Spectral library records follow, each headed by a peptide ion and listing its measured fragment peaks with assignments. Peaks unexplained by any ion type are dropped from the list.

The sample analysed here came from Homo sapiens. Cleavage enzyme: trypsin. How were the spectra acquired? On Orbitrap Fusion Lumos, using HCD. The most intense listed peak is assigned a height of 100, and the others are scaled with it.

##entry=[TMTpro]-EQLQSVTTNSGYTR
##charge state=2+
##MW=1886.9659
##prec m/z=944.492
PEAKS
175.12/47.35 y1
259.14/17.14 y2-NH3
305.21/23.91 tag ion
406.26/22.84 a1
422.20/14.52 y3-NH3
434.26/100.00 b1
496.25/13.52 y4
534.32/10.77 a2
562.32/73.13 b2
583.28/24.59 y5
647.41/18.42 a3
675.40/62.11 b3
680.30/11.46 y6-NH3
697.33/18.09 y6
775.46/11.18 a4
798.37/27.26 y7
803.46/60.20 b4
872.48/17.10 b5-H2O
882.40/10.85 y8-NH3
890.49/41.74 b5
899.42/59.54 y8
935.48/40.69 precursor-H2O++
935.98/78.66 precursor-NH3++
971.55/26.03 b6-H2O
989.56/39.99 b6
998.49/32.03 y9
1085.52/87.62 y10
1090.61/28.66 b7
1173.64/10.40 b8-H2O
1195.57/11.16 y11-H2O
1196.55/13.03 y11-NH3
1213.58/90.03 y11
1305.69/9.51 b9
1308.65/9.54 y12-H2O
1326.67/64.88 y12
1436.71/10.41 y13-H2O
1437.70/18.25 y13-NH3
1454.72/78.19 y13
Confidence: 99%

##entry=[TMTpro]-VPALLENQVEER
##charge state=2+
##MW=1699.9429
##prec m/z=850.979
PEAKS
175.12/6.41 y1
282.18/1.41 internal-PAL
304.16/7.26 y2
305.21/11.75 tag ion
376.29/23.66 a1
404.28/54.10 b1
433.20/1.07 y3
524.31/1.92 internal-PALLE
532.27/1.67 y4
572.37/3.00 b3
638.35/1.14 internal-PALLEN
660.33/1.31 y5
685.46/5.45 b4
757.35/1.79 y6-NH3
774.37/8.98 y6
798.54/2.60 b5
903.42/3.82 y7
927.58/2.55 b6
1016.50/4.93 y8
1041.63/1.09 b7
1129.58/4.32 y9
1169.69/1.28 b8
1200.62/2.55 y10
1279.66/1.19 y11-H2O
1280.65/4.43 y11-NH3
1297.67/100.00 y11
Confidence: 99%

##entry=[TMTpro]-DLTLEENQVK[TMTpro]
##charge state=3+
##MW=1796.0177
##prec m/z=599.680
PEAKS
215.14/2.87 internal-LT
226.08/13.68 internal-EN-H2O
241.08/6.80 internal-EE-H2O
243.11/4.79 internal-NQ
243.13/6.43 internal-LE
244.09/2.25 internal-EN
259.09/4.24 internal-EE
305.21/9.06 tag ion
420.24/17.93 b1
451.32/100.00 y1
533.33/19.60 b2
550.39/45.02 y2
606.38/3.40 a3
616.36/28.25 b3-H2O
634.37/54.49 b3
661.42/7.60 y3-NH3
678.45/5.17 y3
719.46/5.13 a4
729.45/7.40 b4-H2O
747.46/36.16 b4
775.47/3.45 y4-NH3
792.49/3.88 y4
848.51/3.14 a5
876.50/30.15 b5
1005.54/12.79 b6
1119.58/3.62 b7
1120.58/3.85 b7 13C
Confidence: 99%

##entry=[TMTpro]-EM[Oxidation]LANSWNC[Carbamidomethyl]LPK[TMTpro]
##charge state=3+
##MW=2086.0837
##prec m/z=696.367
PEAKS
159.09/20.40 Imm-W
246.12/3.91 internal-SW-CO
274.12/2.77 internal-SW
274.69/11.94 y2++
275.08/4.72 internal-NC[Carbamidomethyl]
305.21/7.68 tag ion
370.15/2.57 internal-NSW-H2O
388.16/3.25 internal-NSW
434.26/5.41 b1
451.32/27.10 y1
548.37/100.00 y2
581.29/9.77 b2
630.38/3.61 b3-CH4SO
661.46/6.38 y3
694.38/16.36 b3
701.42/6.82 b4-CH4SO
765.41/17.03 b4
815.46/5.89 b5-CH4SO
821.49/4.04 y4
879.46/16.76 b5
902.49/3.15 b6-CH4SO
935.53/4.38 y5
938.49/3.49 a6
948.48/8.79 b6-H2O
966.49/20.96 b6
1202.61/2.61 b8-CH4SO
1266.61/2.67 b8
Confidence: 99%